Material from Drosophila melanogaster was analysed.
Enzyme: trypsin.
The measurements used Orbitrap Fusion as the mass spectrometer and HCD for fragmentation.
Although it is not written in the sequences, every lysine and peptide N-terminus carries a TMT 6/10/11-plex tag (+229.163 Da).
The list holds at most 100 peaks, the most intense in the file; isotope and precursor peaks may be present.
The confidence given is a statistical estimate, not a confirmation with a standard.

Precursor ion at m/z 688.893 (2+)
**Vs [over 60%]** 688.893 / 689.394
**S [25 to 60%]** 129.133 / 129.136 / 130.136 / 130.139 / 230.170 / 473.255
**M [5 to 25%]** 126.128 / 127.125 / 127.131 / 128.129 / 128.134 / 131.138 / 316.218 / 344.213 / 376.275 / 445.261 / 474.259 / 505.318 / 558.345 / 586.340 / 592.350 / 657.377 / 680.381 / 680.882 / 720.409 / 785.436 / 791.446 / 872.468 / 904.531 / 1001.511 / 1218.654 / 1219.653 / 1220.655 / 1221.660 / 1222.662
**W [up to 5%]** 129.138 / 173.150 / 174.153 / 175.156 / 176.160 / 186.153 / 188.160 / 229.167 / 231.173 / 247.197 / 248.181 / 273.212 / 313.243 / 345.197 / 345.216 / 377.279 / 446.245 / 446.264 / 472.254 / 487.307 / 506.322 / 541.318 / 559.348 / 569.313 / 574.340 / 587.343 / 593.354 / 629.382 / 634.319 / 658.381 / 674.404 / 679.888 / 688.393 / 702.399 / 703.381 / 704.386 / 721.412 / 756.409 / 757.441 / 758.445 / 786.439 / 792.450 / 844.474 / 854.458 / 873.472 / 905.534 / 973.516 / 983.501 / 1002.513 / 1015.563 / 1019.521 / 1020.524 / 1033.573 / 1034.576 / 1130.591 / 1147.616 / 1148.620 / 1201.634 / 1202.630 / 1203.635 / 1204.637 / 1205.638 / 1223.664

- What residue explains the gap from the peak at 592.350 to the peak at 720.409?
  That is a gap of 128.059, so it matches glutamine (Q) (residue mass 128.059).

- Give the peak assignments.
  y1+: 376.275
y2+: 505.318
y3+: 592.350
y4+: 720.409
y5+: 791.446
y6+: 904.531
y7+: 1033.573
b1+: 344.213
b2+: 473.255
b3+: 586.340
b4+: 657.377
b5+: 785.436
b6+: 872.468
b7+: 1001.511
y2-H2O+: 487.307
y3-H2O+: 574.340
y4-H2O+: 702.399
y4-NH3+: 703.381
y7-H2O+: 1015.563
b3-NH3+: 569.313
b6-H2O+: 854.458
b7-H2O+: 983.501
a1+: 316.218
a2+: 445.261
a3+: 558.345
a4+: 629.382
a5+: 757.441
a6+: 844.474
a7+: 973.516
precursor-H2O++: 679.888
precursor-NH3++: 680.381
precursor++: 688.893
tag ion: 230.170
reporter ion: 126.128
reporter ion: 127.125
reporter ion: 127.131
reporter ion: 128.129
reporter ion: 128.134
reporter ion: 129.133
reporter ion: 129.136
reporter ion: 129.138
reporter ion: 130.136
reporter ion: 130.139
reporter ion: 131.138
tag ion isotope: 231.173
b1+ isotope: 345.216
y1+ isotope: 377.279
a2+ isotope: 446.264
b2+ isotope: 474.259
y2+ isotope: 506.322
a3+ isotope: 559.348
b3+ isotope: 587.343
y3+ isotope: 593.354
b4+ isotope: 658.381
precursor-NH3++ isotope: 680.882
precursor++ isotope: 689.394
y4-NH3+ isotope: 704.386
y4+ isotope: 721.412
a5+ isotope: 758.445
b5+ isotope: 786.439
y5+ isotope: 792.450
b6+ isotope: 873.472
y6+ isotope: 905.534
b7+ isotope: 1002.513
y7+ isotope: 1034.576

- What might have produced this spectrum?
  NELAQSEK (0.99)